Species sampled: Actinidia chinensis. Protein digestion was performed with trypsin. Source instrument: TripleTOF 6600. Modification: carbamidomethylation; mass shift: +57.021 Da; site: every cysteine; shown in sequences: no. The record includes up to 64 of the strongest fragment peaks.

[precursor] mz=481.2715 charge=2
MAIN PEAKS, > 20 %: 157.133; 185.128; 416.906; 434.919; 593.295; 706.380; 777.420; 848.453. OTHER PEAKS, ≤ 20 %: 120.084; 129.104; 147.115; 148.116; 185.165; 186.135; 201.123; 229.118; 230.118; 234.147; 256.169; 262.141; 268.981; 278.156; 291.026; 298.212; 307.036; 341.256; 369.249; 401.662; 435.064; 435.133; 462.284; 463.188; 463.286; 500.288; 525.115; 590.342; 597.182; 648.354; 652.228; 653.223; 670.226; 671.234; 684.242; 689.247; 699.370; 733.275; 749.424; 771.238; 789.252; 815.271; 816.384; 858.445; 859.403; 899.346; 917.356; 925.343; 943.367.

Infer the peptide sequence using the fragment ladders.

The precursor ion at m/z 481.2715 carries charge 2+, so its neutral mass is 960.528 Da.

y ions, from the C-terminus, starting at water plus a proton (19.018):
y1 147.115: +128.097 = K
y2 234.147: +87.032 = S
y 593.295: +359.148 = a stretch that the mass alone does not identify
y 706.380: +113.085 = L/I
y 777.420: +71.040 = A
y 848.453: +71.033 = A
Remaining mass between the last y ion and MH+: 113.08 = L/I

Series: b; read from: N-terminus; start: a proton (1.007):
b2 185.128: +184.121 = a gap that may be A + L/I (this step gives no order)
b3 256.169: +71.041 = A
b4 369.249: +113.080 = L/I

Partial sequence: LAAL(359.148 Da)SK. Read L as L or I.

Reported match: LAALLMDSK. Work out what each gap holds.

LMD accounts for the 359.148 gap (calc. 359.151).
Whole peptide: calculated 960.531 Da, measured 960.528.

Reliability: 0.99
Annotated peaks:
777.420  y7
848.453  y8
185.128  b2
593.295  y5
706.380  y6
157.133  a2
256.169  b3
369.249  b4
147.115  y1
234.147  y2
129.104  y1-H2O
341.256  a4
298.212  internal ALL
463.188  y4-NH3